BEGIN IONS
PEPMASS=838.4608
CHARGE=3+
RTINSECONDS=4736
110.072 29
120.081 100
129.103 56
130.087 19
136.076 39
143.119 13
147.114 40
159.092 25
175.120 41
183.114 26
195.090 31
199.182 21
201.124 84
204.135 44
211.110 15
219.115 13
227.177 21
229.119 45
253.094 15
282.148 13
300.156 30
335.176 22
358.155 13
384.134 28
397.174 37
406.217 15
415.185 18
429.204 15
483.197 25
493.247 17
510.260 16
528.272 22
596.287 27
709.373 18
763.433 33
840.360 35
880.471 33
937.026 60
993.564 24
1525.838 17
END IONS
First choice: EVADLILSFPEERPVIVLSAMGK
Posterior probability: 0.99
Other possibilities: -
PTMs: none; Chemical formula: C114H189N27O34S; Calculated monoisotopic mass: 2512.3611 Da; Precursor mass error: -0.2 ppm; Explained intensity: 67%; Measured neutral mass: 2512.361 Da; Order not shown by the fragments: E1-V2, S8-F9, P10-L18
Fragment annotation: 147.114 (y1) | 204.135 (y2) | 335.176 (y3) | 406.217 (y4) | 493.247 (y5) | 1525.838 (y14) | 763.433 (y14^2+) | 880.471 (y16^2+) | 937.026 (y17^2+) | 993.564 (y18^2+) | 229.119 (b2) | 300.156 (b3) | 415.185 (b4) | 528.272 (b5) | 129.103 (y1-18) | 130.087 (y1-17) | 211.110 (b2-18) | 282.148 (b3-18) | 397.174 (b4-18) | 510.260 (b5-18) | 201.124 (a2) | 199.182 (int(LI-28)) | 227.177 (int(LI)) | 120.081 (immonium F)

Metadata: Peptides were generated by digestion with trypsin. The data were collected using HCD fragmentation.